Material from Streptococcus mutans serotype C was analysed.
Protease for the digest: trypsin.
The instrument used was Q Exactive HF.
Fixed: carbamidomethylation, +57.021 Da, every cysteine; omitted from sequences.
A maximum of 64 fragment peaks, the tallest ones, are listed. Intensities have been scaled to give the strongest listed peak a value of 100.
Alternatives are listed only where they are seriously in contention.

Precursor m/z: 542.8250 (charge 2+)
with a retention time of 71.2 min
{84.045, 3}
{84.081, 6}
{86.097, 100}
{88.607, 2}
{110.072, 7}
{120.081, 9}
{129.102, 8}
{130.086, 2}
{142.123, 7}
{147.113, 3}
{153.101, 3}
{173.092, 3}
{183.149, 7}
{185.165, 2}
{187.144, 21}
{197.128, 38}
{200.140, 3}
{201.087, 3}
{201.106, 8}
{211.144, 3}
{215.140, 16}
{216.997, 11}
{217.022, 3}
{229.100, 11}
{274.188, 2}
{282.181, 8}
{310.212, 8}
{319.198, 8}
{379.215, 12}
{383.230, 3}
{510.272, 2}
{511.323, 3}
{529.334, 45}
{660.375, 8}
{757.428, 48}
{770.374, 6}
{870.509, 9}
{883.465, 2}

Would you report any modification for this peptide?
Modifications to report: none.

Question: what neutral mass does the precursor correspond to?
1083.635 Da; that is (m/z − 1.00728) times 2.

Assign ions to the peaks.
84.081 = immonium K-NH3; 86.097 = immonium L/I; 129.102 = y1-H2O; 130.086 = y1-NH3; 147.113 = y1; 173.092 = internal AT; 183.149 = internal LP-CO; 187.144 = a2; 197.128 = b2-H2O; 201.106 = internal PM-CO; 211.144 = internal LP; 215.140 = b2; 229.100 = internal PM; 282.181 = internal PIA; 310.212 = b3-H2O; 319.198 = y3; 379.215 = y7 2+; 383.230 = internal PIAT; 510.272 = internal PMPIA; 511.323 = y5-H2O; 529.334 = y5; 660.375 = y6; 757.428 = y7; 870.509 = y8

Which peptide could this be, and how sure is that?
ITLPMPIATK (almost certain, 99%)

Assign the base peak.
At m/z 86.097 the ion is immonium L/I, which denotes the immonium ion of leucine or isoleucine.

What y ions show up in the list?
y1, y3, y5, y6, y7 and y8.

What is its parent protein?
3-hydroxy-3-methylglutaryl coenzyme A reductase (IGS65_003485, A0AAX1K533), residues 320 to 329.